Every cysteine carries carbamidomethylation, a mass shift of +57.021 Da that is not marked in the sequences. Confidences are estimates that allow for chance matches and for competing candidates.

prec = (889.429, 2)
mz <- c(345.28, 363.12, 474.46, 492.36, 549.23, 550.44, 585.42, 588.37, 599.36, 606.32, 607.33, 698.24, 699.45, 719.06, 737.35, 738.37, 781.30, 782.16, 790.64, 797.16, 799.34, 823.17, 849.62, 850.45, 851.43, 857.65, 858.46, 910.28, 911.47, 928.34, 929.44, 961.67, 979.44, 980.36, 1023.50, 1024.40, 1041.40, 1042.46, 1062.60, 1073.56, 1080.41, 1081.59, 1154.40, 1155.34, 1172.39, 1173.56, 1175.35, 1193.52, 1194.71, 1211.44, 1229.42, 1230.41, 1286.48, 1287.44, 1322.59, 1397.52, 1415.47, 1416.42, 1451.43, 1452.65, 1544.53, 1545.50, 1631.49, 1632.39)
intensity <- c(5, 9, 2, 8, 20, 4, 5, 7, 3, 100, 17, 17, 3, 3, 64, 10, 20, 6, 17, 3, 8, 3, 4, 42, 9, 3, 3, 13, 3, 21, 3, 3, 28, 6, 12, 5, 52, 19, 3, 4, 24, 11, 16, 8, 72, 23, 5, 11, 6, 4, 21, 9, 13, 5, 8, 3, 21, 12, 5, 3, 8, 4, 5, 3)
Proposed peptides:
1. VVQEELTELMGGEESK - 99%
Calculated monoisotopic mass: 1776.8451 Da
From protein: Signal recognition particle protein (ffh, P37105)
Neutral mass: 1776.843 Da
Peak labels: 363.12 -> y3 +ESK; 492.36 -> y4 +E; 549.23 -> y5 +G; 606.32 -> y6 +G; 737.35 -> y7 +M; 850.45 -> y8 +L; 979.44 -> y9 +E; 1080.41 -> y10 +T; 1193.52 -> y11 +L; 1322.59 -> y12 +E; 1451.43 -> y13 +E; 790.64 -> y14^2 +Q; 585.42 -> b5; 698.24 -> b6 +L; 799.34 -> b7 +T; 928.34 -> b8 +E; 1041.40 -> b9 +L; 1172.39 -> b10 +M; 1229.42 -> b11 +G; 1286.48 -> b12 +G; 1415.47 -> b13 +E; 1544.53 -> b14 +E; 1631.49 -> b15 +S; 1175.35 -> y11-H2O; 781.30 -> b7-H2O; 910.28 -> b8-H2O; 1023.50 -> b9-H2O; 1154.40 -> b10-H2O; 1211.44 -> b11-H2O; 1397.52 -> b13-H2O; 607.33 -> y6 13C; 738.37 -> y7 13C; 851.43 -> y8 13C; 929.44 -> b8 13C; 980.36 -> y9 13C; 1042.46 -> b9 13C; 1081.59 -> y10 13C; 1173.56 -> b10 13C; 1194.71 -> y11 13C; 1230.41 -> b11 13C; 1287.44 -> b12 13C; 1416.42 -> b13 13C; 1545.50 -> b14 13C; 1632.39 -> b15 13C

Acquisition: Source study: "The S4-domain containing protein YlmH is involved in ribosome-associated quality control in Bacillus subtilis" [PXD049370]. This one is from Bacillus subtilis subsp. subtilis str. 168. Sample conditions: strain: 168; material: cells; medium: LB; extract: anti-FLAG affinity pull-down, in-gel tryptic digest. Digestion enzyme: trypsin. Data acquired on Q Exactive Plus. Fragment m/z values are accurate only to about 0.5.